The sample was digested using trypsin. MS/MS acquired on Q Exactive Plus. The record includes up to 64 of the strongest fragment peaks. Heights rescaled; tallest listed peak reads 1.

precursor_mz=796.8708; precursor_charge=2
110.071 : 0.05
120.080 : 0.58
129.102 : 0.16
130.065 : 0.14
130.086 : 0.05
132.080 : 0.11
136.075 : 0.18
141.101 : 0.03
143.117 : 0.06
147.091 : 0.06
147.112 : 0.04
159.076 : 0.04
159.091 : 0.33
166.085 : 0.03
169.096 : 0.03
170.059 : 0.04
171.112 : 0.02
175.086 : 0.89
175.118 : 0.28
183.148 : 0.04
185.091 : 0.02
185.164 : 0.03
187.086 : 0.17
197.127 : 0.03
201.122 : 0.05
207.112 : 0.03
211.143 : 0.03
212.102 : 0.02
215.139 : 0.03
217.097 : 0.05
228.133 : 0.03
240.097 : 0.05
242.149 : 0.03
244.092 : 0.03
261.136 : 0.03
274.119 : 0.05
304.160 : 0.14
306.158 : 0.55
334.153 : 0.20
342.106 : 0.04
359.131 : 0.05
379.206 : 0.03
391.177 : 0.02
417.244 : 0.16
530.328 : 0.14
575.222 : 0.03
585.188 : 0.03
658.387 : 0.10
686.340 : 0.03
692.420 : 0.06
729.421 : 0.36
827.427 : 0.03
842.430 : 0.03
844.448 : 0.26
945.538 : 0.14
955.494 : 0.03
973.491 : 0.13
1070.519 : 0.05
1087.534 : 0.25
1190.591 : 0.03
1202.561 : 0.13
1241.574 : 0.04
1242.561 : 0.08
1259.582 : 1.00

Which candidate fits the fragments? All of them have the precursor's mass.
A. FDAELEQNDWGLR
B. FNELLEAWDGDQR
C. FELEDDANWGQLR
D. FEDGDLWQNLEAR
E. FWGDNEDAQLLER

Which one? E, FWGDNEDAQLLER.

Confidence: confident
Peak identities:
ion	m/z
y1 +R	175.118
y2 +E	304.160
y3 +L	417.244
y4 +L	530.328
y5 +Q	658.387
y6 +A	729.421
y7 +D	844.448
y8 +E	973.491
y9 +N	1087.534
y10 +D	1202.561
y11 +G	1259.582
b2 +FW	334.153
b3 +G	391.177
y7-NH3	827.427
y11-H2O	1241.574
y11-NH3	1242.561
a2	306.158
internal QL	242.149
internal NE	244.092
internal WGD	359.131
imm. F	120.080
imm. W	159.091